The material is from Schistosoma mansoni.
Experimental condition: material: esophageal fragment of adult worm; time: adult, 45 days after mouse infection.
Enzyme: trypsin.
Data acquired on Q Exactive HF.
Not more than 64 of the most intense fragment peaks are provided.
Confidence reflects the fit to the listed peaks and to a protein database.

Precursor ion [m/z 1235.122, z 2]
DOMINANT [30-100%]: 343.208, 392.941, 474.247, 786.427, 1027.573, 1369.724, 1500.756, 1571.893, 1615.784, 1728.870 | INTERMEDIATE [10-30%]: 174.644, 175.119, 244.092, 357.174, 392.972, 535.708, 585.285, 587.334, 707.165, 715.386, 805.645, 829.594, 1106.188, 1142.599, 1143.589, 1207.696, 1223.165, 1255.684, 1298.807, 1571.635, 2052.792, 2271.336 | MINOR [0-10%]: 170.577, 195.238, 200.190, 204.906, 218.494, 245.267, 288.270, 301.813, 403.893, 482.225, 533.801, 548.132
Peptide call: GVDLDQLLDMNLDQIAQLMPAR
Conf.: 0.99
Other possibilities: none found
Mods: none
Elemental formula: C105H177N29O35S2
Bond coverage: 13 of 21
Observed mass: 2468.229 Da
Annotated peaks: 175.12 [y1], 343.21 [y3], 474.25 [y4], 587.33 [y5], 715.39 [y6], 786.43 [y7], 1027.57 [y9], 1142.60 [y10], 1255.68 [y11], 1369.72 [y12], 1500.76 [y13], 1615.78 [y14], 1728.87 [y15], 482.23 [b5-18], 244.09 [int. DQ], 357.17 [int. LDQ]